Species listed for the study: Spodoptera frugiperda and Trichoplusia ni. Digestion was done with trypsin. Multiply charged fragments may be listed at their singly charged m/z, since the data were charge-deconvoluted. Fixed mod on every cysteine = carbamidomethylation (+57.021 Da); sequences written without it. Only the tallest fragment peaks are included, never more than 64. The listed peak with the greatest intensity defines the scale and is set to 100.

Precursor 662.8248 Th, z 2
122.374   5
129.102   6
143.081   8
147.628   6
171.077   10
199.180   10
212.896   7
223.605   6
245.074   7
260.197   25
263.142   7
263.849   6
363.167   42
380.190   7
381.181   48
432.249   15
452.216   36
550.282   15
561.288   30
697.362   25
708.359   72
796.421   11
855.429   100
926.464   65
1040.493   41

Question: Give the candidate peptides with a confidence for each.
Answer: (-17.03)-QVSTAFFEGDLK
Chance of being right: 0.99

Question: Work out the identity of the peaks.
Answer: 129.102 is y(1)-H2O, 260.197 is y(2), 381.181 is b(4)-H2O, 432.249 is y(4), 452.216 is b(5)-H2O, 561.288 is y(5), 708.359 is y(6), 855.429 is y(7), 926.464 is y(8)

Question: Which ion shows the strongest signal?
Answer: m/z 855.429 represents y(7), namely the last 7 residues (FFEGDLK), charge 1+.

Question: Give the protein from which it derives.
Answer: Iron-sulfur cluster co-chaperone protein HscB, mitochondrial (LOC113494228, A0A7E5VJ95, Trichoplusia ni), residues 179 to 190.

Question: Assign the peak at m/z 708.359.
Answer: The signal at m/z 708.359 corresponds to y(6), namely the last 6 residues (FEGDLK), charge 1+.

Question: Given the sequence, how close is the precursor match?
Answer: Calculated m/z 662.8246 implies an error of +0.3 ppm.